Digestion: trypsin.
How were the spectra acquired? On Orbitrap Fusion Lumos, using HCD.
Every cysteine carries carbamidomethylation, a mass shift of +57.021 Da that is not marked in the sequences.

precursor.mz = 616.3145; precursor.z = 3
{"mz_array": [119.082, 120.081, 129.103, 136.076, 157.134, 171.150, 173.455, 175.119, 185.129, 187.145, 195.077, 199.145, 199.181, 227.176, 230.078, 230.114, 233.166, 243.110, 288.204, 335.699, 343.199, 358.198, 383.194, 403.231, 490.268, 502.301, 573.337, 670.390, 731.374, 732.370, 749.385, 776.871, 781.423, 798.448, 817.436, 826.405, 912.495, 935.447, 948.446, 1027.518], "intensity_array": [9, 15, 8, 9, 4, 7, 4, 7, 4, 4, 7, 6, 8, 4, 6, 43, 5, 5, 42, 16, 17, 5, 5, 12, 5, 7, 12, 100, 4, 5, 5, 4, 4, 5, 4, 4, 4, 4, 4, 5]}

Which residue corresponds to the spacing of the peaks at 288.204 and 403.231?
With a residue mass of 115.027, aspartate (D) matches the gap of 115.027.

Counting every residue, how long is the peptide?
17 amino acid residues.

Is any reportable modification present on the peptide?
No modifications to list.

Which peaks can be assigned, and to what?
175.119 -> y1 | 288.204 -> y2 | 403.231 -> y3 | 502.301 -> y4 | 573.337 -> y5 | 670.390 -> y6 | 335.699 -> y6(2+) | 798.448 -> y7 | 912.495 -> y8 | 1027.518 -> y9 | 230.114 -> b2 | 343.199 -> b3 | 490.268 -> b4 | 749.385 -> b7 | 935.447 -> b9 | 781.423 -> y7-17 | 731.374 -> b7-18 | 230.078 -> internal DN | 243.110 -> internal NQ | 383.194 -> internal PAVD | 120.081 -> immonium F

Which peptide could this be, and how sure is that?
- TQIFSTAADNQPAVDIR: 99%